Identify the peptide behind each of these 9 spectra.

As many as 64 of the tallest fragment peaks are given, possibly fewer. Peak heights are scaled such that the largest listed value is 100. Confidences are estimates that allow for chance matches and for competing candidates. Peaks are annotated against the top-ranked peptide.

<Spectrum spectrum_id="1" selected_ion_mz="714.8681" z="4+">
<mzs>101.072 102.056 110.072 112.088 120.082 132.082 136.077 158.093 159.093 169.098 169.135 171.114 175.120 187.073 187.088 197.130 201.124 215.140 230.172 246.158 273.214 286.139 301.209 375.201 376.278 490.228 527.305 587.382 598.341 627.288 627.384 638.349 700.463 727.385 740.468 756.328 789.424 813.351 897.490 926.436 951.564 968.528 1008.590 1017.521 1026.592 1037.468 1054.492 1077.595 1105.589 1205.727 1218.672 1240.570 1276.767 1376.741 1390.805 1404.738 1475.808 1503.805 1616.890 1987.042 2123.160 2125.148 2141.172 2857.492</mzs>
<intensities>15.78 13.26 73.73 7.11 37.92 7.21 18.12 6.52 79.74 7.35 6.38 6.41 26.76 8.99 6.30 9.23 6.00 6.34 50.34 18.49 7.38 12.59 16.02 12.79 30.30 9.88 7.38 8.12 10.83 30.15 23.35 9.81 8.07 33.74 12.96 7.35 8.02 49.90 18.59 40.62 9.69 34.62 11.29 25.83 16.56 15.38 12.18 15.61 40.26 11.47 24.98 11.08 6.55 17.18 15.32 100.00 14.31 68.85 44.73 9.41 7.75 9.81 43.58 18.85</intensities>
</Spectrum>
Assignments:
| m/z | ion |
|---|---|
| 101.072 | Imm-Q |
| 102.056 | Imm-E |
| 110.072 | Imm-H |
| 112.088 | Imm-R-NH3 |
| 158.093 | y1-NH3 |
| 159.093 | Imm-W |
| 171.114 | int. IG |
| 175.120 | y1 |
| 187.073 | int. GE |
| 230.172 | tag ion |
| 246.158 | y2 |
| 273.214 | a1 |
| 286.139 | int. GEV |
| 301.209 | b1 |
| 375.201 | y3 |
| 490.228 | y4 |
| 527.305 | b3 |
| 598.341 | b4 |
| 627.288 | y5 |
| 638.349 | b11^2+ |
| 727.385 | b5 |
| 756.328 | y6 |
| 813.351 | y7 |
| 897.490 | b7 |
| 926.436 | y8 |
| 968.528 | b8 |
| 1037.468 | y9-NH3 |
| 1054.492 | y9 |
| 1077.595 | a9 |
| 1105.589 | b9 |
| 1218.672 | b10 |
| 1240.570 | y10 |
| 1376.741 | a12 |
| 1404.738 | b12 |
| 1475.808 | a13 |
| 1503.805 | b13 |
| 1616.890 | b14 |
Proposed sequence: [+229.1629]-APEAEIGAHLGEVLWQLGEHDEAR (very high)
Modifications: a TMT 6/10/11-plex tag on the N-terminus; Measured neutral mass: 2855.443 Da

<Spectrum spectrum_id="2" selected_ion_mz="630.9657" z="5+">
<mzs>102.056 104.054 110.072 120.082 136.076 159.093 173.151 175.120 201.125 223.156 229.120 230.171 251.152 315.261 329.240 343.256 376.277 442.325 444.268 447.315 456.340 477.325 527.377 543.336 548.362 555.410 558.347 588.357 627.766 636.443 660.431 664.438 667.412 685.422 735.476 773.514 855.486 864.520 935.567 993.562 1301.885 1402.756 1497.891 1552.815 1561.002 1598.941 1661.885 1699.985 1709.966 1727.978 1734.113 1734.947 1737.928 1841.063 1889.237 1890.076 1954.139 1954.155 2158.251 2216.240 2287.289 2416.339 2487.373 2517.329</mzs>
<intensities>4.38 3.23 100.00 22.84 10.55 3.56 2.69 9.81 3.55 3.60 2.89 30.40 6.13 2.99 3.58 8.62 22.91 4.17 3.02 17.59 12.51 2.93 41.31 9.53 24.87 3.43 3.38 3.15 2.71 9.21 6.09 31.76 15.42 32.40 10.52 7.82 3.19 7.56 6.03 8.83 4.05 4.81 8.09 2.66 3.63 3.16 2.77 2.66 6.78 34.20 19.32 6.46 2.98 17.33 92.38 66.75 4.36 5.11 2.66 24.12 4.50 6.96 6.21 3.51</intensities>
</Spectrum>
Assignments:
| m/z | ion |
|---|---|
| 102.056 | Imm-E |
| 110.072 | Imm-H |
| 120.082 | Imm-F |
| 223.156 | int. HI-CO |
| 230.171 | tag ion |
| 251.152 | int. HI |
| 315.261 | a1 |
| 343.256 | b1 |
| 376.277 | y1 |
| 447.315 | y2 |
| 456.340 | b2 |
| 527.377 | b3 |
| 548.362 | y3 |
| 588.357 | int. K[+229.1629]TE |
| 636.443 | a4 |
| 664.438 | b4 |
| 667.412 | y4-H2O |
| 685.422 | y4 |
| 735.476 | b5 |
| 855.486 | b11-H2O^2+ |
| 864.520 | b6 |
| 935.567 | y6 |
| 993.562 | b7 |
| 1497.891 | b9 |
| 1598.941 | b10 |
| 1699.985 | a11 |
| 1709.966 | b11-H2O |
| 1727.978 | b11 |
| 1841.063 | b12 |
| 1954.139 | b13 |
| 2158.251 | y14 |
| 2216.240 | b15 |
| 2287.289 | y15 |
| 2416.339 | y16 |
| 2487.373 | y17 |
Proposed sequence: [+229.1629]-LLAHAEEFK[+229.1629]TEIIFDHIHTAK[+229.1629] (very high)
Modifications: a TMT 6/10/11-plex tag on the N-terminus, a TMT 6/10/11-plex tag on K9 and a TMT 6/10/11-plex tag on K21; Measured neutral mass: 3149.792 Da

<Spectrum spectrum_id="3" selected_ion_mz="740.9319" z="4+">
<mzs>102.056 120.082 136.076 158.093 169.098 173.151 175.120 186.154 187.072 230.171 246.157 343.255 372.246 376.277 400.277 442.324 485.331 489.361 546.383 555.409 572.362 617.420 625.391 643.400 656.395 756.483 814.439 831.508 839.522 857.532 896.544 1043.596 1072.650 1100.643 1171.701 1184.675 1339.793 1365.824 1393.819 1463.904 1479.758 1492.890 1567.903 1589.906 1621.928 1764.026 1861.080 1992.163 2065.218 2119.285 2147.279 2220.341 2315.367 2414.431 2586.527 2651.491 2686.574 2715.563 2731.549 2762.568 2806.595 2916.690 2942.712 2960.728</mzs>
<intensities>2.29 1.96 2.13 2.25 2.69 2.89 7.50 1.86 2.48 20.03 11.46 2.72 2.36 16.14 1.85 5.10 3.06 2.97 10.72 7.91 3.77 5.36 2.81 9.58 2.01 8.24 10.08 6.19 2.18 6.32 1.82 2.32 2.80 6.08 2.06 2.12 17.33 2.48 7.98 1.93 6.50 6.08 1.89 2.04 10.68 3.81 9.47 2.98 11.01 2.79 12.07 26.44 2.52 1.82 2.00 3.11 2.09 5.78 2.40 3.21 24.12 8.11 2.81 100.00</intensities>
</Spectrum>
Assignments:
| m/z | ion |
|---|---|
| 102.056 | Imm-E |
| 120.082 | Imm-F |
| 158.093 | y1-NH3 |
| 175.120 | y1 |
| 230.171 | tag ion |
| 246.157 | y2 |
| 400.277 | b2 |
| 814.439 | y8 |
| 831.508 | b6 |
| 1072.650 | a9 |
| 1100.643 | b9 |
| 1171.701 | y9 |
| 1339.793 | y11 |
| 1365.824 | a12 |
| 1393.819 | b12 |
| 1492.890 | b13 |
| 1567.903 | y13 |
| 1621.928 | b14 |
| 1764.026 | y15 |
| 1861.080 | y16 |
| 2119.285 | a17 |
| 2147.279 | b17 |
| 2315.367 | b19 |
| 2414.431 | b20 |
| 2586.527 | b22 |
| 2715.563 | b23 |
| 2960.728 | parent |
Proposed sequence: [+229.1629]-GLFGARPATPPVVEPAK[+229.1629]PAVATEAR (very high)
Modifications: a TMT 6/10/11-plex tag on the N-terminus and a TMT 6/10/11-plex tag on K17; Measured neutral mass: 2959.698 Da

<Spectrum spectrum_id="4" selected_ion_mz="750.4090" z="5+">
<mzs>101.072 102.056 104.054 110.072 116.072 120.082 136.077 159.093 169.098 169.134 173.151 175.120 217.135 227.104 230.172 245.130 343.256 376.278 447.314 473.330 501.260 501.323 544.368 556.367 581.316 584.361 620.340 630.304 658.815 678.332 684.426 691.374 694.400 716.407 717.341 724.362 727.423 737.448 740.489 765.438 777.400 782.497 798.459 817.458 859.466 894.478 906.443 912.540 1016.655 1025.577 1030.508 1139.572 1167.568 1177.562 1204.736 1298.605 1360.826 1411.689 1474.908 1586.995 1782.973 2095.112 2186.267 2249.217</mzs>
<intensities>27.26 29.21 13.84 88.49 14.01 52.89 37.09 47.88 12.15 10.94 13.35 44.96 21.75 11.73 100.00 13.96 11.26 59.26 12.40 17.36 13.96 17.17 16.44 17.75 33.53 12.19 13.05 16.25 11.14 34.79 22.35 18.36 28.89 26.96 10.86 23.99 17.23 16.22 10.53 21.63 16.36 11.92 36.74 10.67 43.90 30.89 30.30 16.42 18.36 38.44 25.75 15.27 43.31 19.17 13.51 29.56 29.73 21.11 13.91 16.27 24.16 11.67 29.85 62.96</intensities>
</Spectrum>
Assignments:
| m/z | ion |
|---|---|
| 101.072 | Imm-Q |
| 102.056 | Imm-E |
| 116.072 | y1 |
| 120.082 | Imm-F |
| 136.077 | Imm-Y |
| 159.093 | Imm-W |
| 230.172 | tag ion |
| 473.330 | y2 |
| 556.367 | y3-H2O |
| 678.332 | b4 |
| 737.448 | y4 |
| 777.400 | b5 |
| 906.443 | b6 |
| 1177.562 | b9 |
Proposed sequence: [+229.1629]-FEGDVEVGDWQTVEPVLK[+229.1629]DPAQIYTK[+229.1629]P (high)
Modifications: a TMT 6/10/11-plex tag on the N-terminus, a TMT 6/10/11-plex tag on K18 and a TMT 6/10/11-plex tag on K26; Measured neutral mass: 3747.009 Da

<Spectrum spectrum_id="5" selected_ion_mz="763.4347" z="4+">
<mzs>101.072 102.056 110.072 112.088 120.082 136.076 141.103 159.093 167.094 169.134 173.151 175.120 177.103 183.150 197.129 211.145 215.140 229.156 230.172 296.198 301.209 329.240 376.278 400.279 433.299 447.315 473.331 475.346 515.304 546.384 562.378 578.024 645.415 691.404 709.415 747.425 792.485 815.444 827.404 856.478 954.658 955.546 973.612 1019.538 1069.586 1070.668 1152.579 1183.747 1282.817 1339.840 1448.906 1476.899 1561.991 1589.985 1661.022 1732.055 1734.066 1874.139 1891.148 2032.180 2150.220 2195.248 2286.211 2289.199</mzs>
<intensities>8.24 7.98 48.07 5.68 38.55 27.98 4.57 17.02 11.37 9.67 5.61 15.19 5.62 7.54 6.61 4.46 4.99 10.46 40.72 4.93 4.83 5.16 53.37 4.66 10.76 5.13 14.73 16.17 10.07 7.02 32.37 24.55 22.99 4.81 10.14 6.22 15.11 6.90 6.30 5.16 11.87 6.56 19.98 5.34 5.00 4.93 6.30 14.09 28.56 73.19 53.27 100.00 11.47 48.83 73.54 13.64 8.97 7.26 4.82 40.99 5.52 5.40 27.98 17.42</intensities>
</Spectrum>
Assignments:
| m/z | ion |
|---|---|
| 110.072 | Imm-H |
| 120.082 | Imm-F |
| 136.076 | Imm-Y |
| 159.093 | Imm-W |
| 183.150 | int. PL-CO |
| 211.145 | int. PL |
| 230.172 | tag ion |
| 376.278 | y1 |
| 400.279 | b2 |
| 475.346 | y2 |
| 515.304 | b3 |
| 562.378 | y3 |
| 578.024 | b13^3+ |
| 645.415 | y4-CH4SO |
| 691.404 | y4-H2O |
| 709.415 | y4 |
| 792.485 | y5-CH4SO |
| 856.478 | y5 |
| 955.546 | y6-CH4SO |
| 973.612 | b5 |
| 1019.538 | y6 |
| 1069.586 | y7-CH4SO |
| 1070.668 | b6 |
| 1183.747 | b7 |
| 1282.817 | b8 |
| 1339.840 | b9 |
| 1448.906 | a10 |
| 1476.899 | b10 |
| 1561.991 | a11 |
| 1589.985 | b11 |
| 1661.022 | b12 |
| 1732.055 | b13 |
| 2032.180 | b15 |
| 2195.248 | b16 |
Proposed sequence: [+229.1629]-GIDTK[+229.1629]PLVGHLAAWNYFM[+15.9949]SVK[+229.1629] (very high)
Modifications: a TMT 6/10/11-plex tag on the N-terminus, a TMT 6/10/11-plex tag on K5, oxidation on M18 and a TMT 6/10/11-plex tag on K21; Measured neutral mass: 3049.710 Da

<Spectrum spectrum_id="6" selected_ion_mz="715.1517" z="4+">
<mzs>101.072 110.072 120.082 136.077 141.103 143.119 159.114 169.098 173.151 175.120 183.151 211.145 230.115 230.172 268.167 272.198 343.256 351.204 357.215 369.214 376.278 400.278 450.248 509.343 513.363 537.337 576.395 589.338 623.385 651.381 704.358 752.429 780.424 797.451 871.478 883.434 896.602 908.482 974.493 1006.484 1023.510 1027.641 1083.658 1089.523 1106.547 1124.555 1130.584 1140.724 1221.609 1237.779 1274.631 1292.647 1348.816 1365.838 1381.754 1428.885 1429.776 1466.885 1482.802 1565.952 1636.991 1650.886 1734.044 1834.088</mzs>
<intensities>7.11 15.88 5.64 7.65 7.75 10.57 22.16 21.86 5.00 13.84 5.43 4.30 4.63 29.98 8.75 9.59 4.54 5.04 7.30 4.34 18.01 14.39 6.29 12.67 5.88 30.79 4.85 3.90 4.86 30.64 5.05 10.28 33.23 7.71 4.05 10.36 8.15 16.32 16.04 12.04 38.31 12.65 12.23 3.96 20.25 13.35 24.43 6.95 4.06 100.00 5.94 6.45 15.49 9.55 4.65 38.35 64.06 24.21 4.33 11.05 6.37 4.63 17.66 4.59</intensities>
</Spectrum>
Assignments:
| m/z | ion |
|---|---|
| 101.072 | Imm-Q |
| 110.072 | Imm-H |
| 136.077 | Imm-Y |
| 141.103 | int. PA-CO |
| 169.098 | int. PA |
| 183.151 | int. PL-CO |
| 211.145 | int. PL |
| 230.115 | int. TQ |
| 230.172 | tag ion |
| 268.167 | int. PAV |
| 343.256 | b1 |
| 369.214 | int. TPAV |
| 376.278 | y1 |
| 400.278 | b2 |
| 509.343 | a3 |
| 537.337 | b3 |
| 623.385 | a4 |
| 651.381 | b4 |
| 752.429 | a5 |
| 780.424 | b5 |
| 896.602 | y3 |
| 908.482 | b6 |
| 1006.484 | b7-NH3 |
| 1023.510 | b7 |
| 1027.641 | y4 |
| 1106.547 | b8-H2O |
| 1124.555 | b8 |
| 1140.724 | y5 |
| 1221.609 | b9 |
| 1237.779 | y6 |
| 1274.631 | b10-H2O |
| 1292.647 | b10 |
| 1348.816 | y7-NH3 |
| 1365.838 | y7 |
| 1466.885 | y8 |
| 1565.952 | y9 |
| 1636.991 | y10 |
| 1734.044 | y11 |
Proposed sequence: [+229.1629]-LGHNEQDTPAVTQPLMYK[+229.1629]K[+229.1629] (very high)
Modifications: a TMT 6/10/11-plex tag on the N-terminus, a TMT 6/10/11-plex tag on K18 and a TMT 6/10/11-plex tag on K19; Measured neutral mass: 2856.578 Da

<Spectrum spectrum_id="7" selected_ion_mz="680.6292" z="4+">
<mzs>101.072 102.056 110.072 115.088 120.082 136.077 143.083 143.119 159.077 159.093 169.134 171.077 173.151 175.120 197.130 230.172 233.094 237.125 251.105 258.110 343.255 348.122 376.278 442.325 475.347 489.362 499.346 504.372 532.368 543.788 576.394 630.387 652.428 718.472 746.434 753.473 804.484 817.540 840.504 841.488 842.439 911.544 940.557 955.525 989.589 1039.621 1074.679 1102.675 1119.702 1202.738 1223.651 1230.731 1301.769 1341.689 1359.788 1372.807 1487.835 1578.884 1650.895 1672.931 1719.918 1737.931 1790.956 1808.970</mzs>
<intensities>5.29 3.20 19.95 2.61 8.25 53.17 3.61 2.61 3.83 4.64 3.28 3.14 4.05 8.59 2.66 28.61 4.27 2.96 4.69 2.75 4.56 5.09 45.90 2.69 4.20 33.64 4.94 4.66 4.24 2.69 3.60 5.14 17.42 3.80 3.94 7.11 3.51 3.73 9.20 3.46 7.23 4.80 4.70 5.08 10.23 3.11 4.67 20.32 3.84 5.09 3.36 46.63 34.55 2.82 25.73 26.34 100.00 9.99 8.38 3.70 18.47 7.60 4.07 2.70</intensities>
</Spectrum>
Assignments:
| m/z | ion |
|---|---|
| 101.072 | Imm-Q |
| 115.088 | int. AA-CO |
| 136.077 | Imm-Y |
| 143.083 | int. AA |
| 159.077 | int. SA |
| 230.172 | tag ion |
| 233.094 | int. YS-H2O |
| 251.105 | int. YS |
| 258.110 | int. AAD |
| 376.278 | y1 |
| 489.362 | y2 |
| 652.428 | y3 |
| 718.472 | b2 |
| 753.473 | y4 |
| 840.504 | y5 |
| 911.544 | y6 |
| 989.589 | b5 |
| 1074.679 | a6 |
| 1102.675 | b6 |
| 1202.738 | a7 |
| 1230.731 | b7 |
| 1301.769 | b8 |
| 1372.807 | b9 |
| 1487.835 | b10 |
| 1650.895 | b11 |
| 1719.918 | b12-H2O |
| 1737.931 | b12 |
| 1790.956 | b13-H2O |
| 1808.970 | b13 |
Proposed sequence: [+229.1629]-K[+229.1629]MPSSLQAADYSAASTYLK[+229.1629] (very high)
Modifications: a TMT 6/10/11-plex tag on the N-terminus, a TMT 6/10/11-plex tag on K1 and a TMT 6/10/11-plex tag on K19; Measured neutral mass: 2718.488 Da

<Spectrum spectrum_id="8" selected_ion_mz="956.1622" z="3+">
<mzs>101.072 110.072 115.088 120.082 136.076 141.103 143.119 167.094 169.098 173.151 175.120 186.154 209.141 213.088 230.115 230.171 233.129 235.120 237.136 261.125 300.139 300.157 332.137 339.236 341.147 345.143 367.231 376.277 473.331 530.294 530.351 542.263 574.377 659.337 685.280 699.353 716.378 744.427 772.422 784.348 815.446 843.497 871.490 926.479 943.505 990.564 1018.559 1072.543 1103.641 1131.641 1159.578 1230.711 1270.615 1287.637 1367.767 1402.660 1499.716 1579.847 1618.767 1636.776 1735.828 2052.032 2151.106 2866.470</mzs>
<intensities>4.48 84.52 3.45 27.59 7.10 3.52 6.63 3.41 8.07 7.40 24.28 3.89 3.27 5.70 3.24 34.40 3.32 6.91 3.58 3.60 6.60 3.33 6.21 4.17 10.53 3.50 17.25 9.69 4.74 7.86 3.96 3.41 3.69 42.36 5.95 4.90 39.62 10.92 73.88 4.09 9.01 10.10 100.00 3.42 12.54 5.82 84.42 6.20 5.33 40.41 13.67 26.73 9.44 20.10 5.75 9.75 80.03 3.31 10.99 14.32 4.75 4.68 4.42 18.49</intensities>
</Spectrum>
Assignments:
| m/z | ion |
|---|---|
| 101.072 | Imm-Q |
| 110.072 | Imm-H |
| 120.082 | Imm-F |
| 136.076 | Imm-Y |
| 141.103 | int. PA-CO |
| 169.098 | int. PA |
| 175.120 | y1 |
| 209.141 | int. VH-CO |
| 213.088 | int. PD |
| 230.171 | tag ion |
| 235.120 | int. HP |
| 237.136 | int. VH |
| 300.139 | int. PAM |
| 339.236 | a1 |
| 341.147 | int. PDQ |
| 345.143 | int. QSE |
| 367.231 | b1 |
| 530.294 | b2 |
| 542.263 | int. PAMIE |
| 659.337 | b3 |
| 685.280 | int. PDQSEQ |
| 699.353 | y6-NH3 |
| 716.378 | y6 |
| 744.427 | a4 |
| 772.422 | b4 |
| 815.446 | y7 |
| 843.497 | a5 |
| 871.490 | b5 |
| 926.479 | y8-NH3 |
| 943.505 | y8 |
| 990.564 | a6 |
| 1018.559 | b6 |
| 1072.543 | y9 |
| 1103.641 | a7 |
| 1131.641 | b7 |
| 1159.578 | y10 |
| 1230.711 | b8 |
| 1270.615 | y11-NH3 |
| 1287.637 | y11 |
| 1367.767 | b9 |
| 1402.660 | y12 |
| 1499.716 | y13 |
| 1579.847 | b11 |
| 1618.767 | y14-H2O |
| 1636.776 | y14 |
| 1735.828 | y15 |
| 2052.032 | b15 |
| 2151.106 | b16 |
| 2866.470 | parent |
Proposed sequence: [+229.1629]-HYEIVFIVHPDQSEQVPAMIER (very high)
Modifications: a TMT 6/10/11-plex tag on the N-terminus; Measured neutral mass: 2865.465 Da

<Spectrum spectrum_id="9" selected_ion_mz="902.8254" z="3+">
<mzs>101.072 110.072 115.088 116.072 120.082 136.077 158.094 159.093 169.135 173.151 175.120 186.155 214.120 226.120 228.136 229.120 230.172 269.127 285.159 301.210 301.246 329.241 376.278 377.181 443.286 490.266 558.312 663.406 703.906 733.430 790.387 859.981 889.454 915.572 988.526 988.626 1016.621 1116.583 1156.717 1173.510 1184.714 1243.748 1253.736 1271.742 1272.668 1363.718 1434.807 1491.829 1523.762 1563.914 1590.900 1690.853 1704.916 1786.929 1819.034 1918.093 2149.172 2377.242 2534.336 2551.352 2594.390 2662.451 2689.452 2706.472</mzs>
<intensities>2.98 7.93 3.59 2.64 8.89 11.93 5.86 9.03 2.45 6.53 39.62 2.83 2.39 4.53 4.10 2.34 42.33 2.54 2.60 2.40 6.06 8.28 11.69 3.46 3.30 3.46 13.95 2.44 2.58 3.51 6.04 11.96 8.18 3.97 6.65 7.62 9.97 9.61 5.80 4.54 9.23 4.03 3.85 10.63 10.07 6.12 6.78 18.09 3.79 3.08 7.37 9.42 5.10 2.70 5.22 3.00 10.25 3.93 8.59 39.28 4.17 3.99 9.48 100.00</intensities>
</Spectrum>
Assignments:
| m/z | ion |
|---|---|
| 101.072 | Imm-Q |
| 136.077 | Imm-Y |
| 158.094 | y1-NH3 |
| 159.093 | Imm-W |
| 175.120 | y1 |
| 214.120 | int. VN |
| 228.136 | int. VQ |
| 230.172 | tag ion |
| 285.159 | int. GVQ |
| 301.246 | a1 |
| 329.241 | b1 |
| 377.181 | y3 |
| 443.286 | b2 |
| 490.266 | y4 |
| 558.312 | b3 |
| 790.387 | y6 |
| 859.981 | b12^2+ |
| 889.454 | y7 |
| 915.572 | b4 |
| 988.526 | y8 |
| 988.626 | a5 |
| 1016.621 | b5 |
| 1116.583 | y9 |
| 1156.717 | a7 |
| 1184.714 | b7 |
| 1243.748 | a8 |
| 1253.736 | b8-H2O |
| 1271.742 | b8 |
| 1272.668 | y11 |
| 1434.807 | b9 |
| 1491.829 | b10 |
| 1590.900 | b11 |
| 1690.853 | y15 |
| 2149.172 | y17 |
| 2706.472 | parent |
Proposed sequence: [+229.1629]-VNDK[+229.1629]TPASYGVQVVNWLSDR (very high)
Modifications: a TMT 6/10/11-plex tag on the N-terminus and a TMT 6/10/11-plex tag on K4; Measured neutral mass: 2705.454 Da

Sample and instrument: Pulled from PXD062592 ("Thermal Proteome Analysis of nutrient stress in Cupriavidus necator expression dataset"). Derived from Cupriavidus necator H16. Digestion was done with trypsin. Run on Q Exactive. Charge deconvolution was applied to those fragments whose charge was readable.